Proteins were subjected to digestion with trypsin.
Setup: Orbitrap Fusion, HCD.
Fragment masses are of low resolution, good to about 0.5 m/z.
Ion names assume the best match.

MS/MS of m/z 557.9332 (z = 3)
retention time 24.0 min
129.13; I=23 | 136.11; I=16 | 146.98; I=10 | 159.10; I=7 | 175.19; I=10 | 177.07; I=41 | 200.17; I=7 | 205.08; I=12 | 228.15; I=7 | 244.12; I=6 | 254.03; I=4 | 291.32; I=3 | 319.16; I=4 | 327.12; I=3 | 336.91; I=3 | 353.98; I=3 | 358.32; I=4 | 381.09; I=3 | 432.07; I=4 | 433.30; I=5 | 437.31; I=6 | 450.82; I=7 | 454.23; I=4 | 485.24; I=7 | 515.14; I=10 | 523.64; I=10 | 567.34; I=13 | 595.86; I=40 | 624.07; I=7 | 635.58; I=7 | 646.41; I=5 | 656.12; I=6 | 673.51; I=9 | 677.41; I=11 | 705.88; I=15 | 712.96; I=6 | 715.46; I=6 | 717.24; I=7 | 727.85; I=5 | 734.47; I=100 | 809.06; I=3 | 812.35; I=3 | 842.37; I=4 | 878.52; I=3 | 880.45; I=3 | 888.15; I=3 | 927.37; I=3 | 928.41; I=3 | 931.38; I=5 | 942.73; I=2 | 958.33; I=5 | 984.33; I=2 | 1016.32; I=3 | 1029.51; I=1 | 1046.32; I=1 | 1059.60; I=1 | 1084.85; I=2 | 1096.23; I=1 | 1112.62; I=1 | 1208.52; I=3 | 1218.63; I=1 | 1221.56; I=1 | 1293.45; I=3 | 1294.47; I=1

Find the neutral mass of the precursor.
Subtract 1.00728 from the m/z and multiply the result by 3: 1670.778 Da.

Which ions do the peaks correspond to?
- y1 +R, 175.19
- y6, 677.41
- y10^2, 523.64
- y11^2 +S, 567.34
- y12^2 +G, 595.86
- y14^2 +GY, 705.88
- b2 +GF, 205.08
- b4 +GG, 319.16
- b3-H2O, 244.12
- a2, 177.07
- y7 or y15^2, 734.47
- imm. Y, 136.11

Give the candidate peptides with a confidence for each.
GFGGYGSAQLGSGSRDR
Estimated confidence: secure, 99%

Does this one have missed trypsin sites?
1 altogether: after R15.

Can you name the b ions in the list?
b2 and b4.

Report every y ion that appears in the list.
y1, y6, y10, y11, y12 and y14.

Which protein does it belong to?
Myelin expression factor 2 isoform X1 (myef2.S, A0A1L8GSZ0), residues 510 to 526.